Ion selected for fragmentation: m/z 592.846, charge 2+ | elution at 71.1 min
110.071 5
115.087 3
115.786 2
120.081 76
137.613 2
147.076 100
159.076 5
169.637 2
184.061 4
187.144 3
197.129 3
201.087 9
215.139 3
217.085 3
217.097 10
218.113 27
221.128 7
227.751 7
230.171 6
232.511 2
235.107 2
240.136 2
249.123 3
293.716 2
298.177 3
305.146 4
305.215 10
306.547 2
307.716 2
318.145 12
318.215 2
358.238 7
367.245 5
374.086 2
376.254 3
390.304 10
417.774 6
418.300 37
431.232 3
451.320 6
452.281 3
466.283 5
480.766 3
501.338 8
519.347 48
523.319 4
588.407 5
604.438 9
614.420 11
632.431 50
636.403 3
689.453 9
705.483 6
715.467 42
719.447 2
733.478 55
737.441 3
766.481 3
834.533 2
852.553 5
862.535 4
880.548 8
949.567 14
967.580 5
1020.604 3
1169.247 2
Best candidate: (+304.21)-LTLTFSAQ - 99%
Intensity explained: 81%
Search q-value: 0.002
Organism: Homo sapiens
Neutral mass: 1183.677 Da
Specificity: one end was not made by the enzyme
Order not shown by the fragments: none
Fragment matches: y1 = 147.076, Imm-F = 120.081, b4 = 733.478, b3 = 632.431, b2 = 519.347, b4-H2O = 715.467, b1 = 418.300, y2 = 218.113, b6-H2O = 949.567, b3-H2O = 614.420, a1 = 390.304, intact tag = 305.215, FS-H2O internal = 217.097, a3 = 604.438, y2-NH3 = 201.087, b2-H2O = 501.338, b5 = 880.548, TF-CO internal = 221.128, a4 = 705.483, SA internal = 159.076, a5 = 852.553, b6 = 967.580, b5-H2O = 862.535, y3 = 305.146, b7-H2O = 1020.604, TL-CO internal = 187.144, TF internal = 249.123, TL internal = 215.139, TL-H2O internal = 197.129, FS internal = 235.107

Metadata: The sample originates from Homo sapiens. Sample conditions: material: cells. Enzyme used for proteolysis: trypsin. The fragments were produced by HCD.